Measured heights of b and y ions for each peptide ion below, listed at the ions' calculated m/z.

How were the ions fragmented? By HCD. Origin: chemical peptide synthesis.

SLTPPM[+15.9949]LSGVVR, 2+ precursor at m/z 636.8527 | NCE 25
m/z 201.12: 70 "b2"
m/z 302.17: 60 "b3"
m/z 437.74: 40 "y8^2"
m/z 486.27: 999 "y9^2"
m/z 536.79: 170 "y10^2"
m/z 874.48: 40 "y8"
m/z 971.53: 100 "y9"
m/z 1072.58: 10 "y10"

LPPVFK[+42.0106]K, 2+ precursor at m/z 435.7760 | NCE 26
m/z 211.14: 190 "b2"
m/z 317.22: 40 "y2"
m/z 330.71: 130 "y5^2"
m/z 379.23: 999 "y6^2"
m/z 464.29: 90 "y3"
m/z 563.36: 30 "y4"
m/z 660.41: 909 "y5"
m/z 757.46: 80 "y6"

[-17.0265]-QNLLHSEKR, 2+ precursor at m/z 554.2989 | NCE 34
m/z 175.12: 390 "y1"
m/z 226.08: 50 "b2"
m/z 303.21: 539 "y2"
m/z 328.68: 719 "y5^2"
m/z 339.17: 470 "b3"
m/z 385.22: 230 "y6^2"
m/z 432.26: 130 "y3"
m/z 441.76: 70 "y7^2"
m/z 452.25: 30 "b4"
m/z 498.78: 10 "y8^2"
m/z 519.29: 919 "y4"
m/z 589.31: 190 "b5"
m/z 656.35: 999 "y5"
m/z 676.34: 60 "b6"
m/z 769.43: 170 "y6"
m/z 805.38: 80 "b7"
m/z 933.48: 40 "b8"